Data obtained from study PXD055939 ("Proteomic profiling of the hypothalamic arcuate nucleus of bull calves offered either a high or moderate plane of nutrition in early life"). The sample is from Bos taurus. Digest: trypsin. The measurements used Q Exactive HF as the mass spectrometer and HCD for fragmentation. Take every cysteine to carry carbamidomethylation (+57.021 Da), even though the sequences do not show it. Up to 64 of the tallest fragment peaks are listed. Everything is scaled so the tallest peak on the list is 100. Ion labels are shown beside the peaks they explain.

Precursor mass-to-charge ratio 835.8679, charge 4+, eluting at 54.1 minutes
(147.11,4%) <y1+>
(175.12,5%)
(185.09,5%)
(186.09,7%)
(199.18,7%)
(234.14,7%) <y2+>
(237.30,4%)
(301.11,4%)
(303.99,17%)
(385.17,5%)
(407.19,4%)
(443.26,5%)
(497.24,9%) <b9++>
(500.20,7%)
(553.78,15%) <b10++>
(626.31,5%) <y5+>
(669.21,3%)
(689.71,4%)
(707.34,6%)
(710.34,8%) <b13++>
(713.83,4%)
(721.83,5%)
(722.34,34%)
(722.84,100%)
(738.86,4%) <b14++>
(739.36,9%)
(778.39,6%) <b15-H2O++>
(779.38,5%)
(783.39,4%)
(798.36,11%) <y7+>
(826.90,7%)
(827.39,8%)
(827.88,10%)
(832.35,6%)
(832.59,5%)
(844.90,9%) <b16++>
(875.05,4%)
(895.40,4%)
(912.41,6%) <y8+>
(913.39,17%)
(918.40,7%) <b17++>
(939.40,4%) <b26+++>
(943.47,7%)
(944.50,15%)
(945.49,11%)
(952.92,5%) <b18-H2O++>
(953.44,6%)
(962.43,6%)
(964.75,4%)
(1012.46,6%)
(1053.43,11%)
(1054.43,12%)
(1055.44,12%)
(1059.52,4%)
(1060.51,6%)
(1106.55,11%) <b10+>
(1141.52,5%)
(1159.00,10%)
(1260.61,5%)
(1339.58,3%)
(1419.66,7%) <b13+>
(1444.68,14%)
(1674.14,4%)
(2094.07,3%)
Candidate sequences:
#1 SRLPEDSHALPTDGPDM(ox)SYDDLNGDTYQSK - 0.90
Formula: C139H210N38O56S; Neutral mass: 3339.442 Da; Order taken from the database: S1-A9, P11-D13, P15-D16, S18-L22, G24-D25, Y27-Q28
Looks chimeric with: NADMSEDM(ox)QQDAVDCATQAMEK/3 at m/z 835.33, with 186.09 [b2+] | 301.11 [b3+] | 407.19 [y3+] | 707.34 [y6+] | 1053.43 [y9+]